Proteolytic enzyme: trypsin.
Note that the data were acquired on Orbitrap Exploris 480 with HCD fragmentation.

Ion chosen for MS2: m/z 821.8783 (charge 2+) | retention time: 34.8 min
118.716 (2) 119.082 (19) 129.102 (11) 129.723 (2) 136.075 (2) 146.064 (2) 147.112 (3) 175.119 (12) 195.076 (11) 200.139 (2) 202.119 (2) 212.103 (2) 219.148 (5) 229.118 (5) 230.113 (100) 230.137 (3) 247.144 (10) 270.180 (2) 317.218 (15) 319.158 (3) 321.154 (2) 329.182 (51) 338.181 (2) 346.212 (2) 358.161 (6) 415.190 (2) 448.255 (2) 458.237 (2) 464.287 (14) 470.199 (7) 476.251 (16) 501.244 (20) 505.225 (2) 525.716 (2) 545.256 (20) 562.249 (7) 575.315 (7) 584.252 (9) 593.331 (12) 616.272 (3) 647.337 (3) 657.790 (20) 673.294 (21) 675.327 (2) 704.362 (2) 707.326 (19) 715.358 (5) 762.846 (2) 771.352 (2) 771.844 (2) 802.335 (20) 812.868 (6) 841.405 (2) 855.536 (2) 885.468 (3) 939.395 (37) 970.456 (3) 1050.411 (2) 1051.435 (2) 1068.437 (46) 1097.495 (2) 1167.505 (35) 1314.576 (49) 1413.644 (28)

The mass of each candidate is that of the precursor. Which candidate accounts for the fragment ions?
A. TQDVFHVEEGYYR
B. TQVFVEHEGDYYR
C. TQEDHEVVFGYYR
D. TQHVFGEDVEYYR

B, namely TQVFVEHEGDYYR. A count of matched b and y ions gives 7 for A, 22 for B, 7 for C and 7 for D.

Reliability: almost certain, 99%
Explained peaks: 175.119 (y(1)) | 338.181 (y(2)) | 501.244 (y(3)) | 616.272 (y(4)) | 673.294 (y(5)) | 802.335 (y(6)) | 939.395 (y(7)) | 470.199 (y(7)^2+) | 1068.437 (y(8)) | 1167.505 (y(9)) | 584.252 (y(9)^2+) | 1314.576 (y(10)) | 657.790 (y(10)^2+) | 1413.644 (y(11)) | 707.326 (y(11)^2+) | 771.352 (y(12)^2+) | 230.113 (b(2)) | 329.182 (b(3)) | 476.251 (b(4)) | 575.315 (b(5)) | 704.362 (b(6)) | 970.456 (b(8)) | 321.154 (y(2)-NH3) | 525.716 (y(8)-H2O^2+) | 762.846 (y(12)-NH3^2+) | 212.103 (b(2)-H2O) | 458.237 (b(4)-H2O) | 202.119 (a(2)) | 448.255 (a(4)) | 812.868 (precursor-H2O^2+) | 219.148 (internal-VF-CO) | 229.118 (internal-VE) | 247.144 (internal-VF) | 346.212 (internal-VFV) | 136.075 (Y immonium)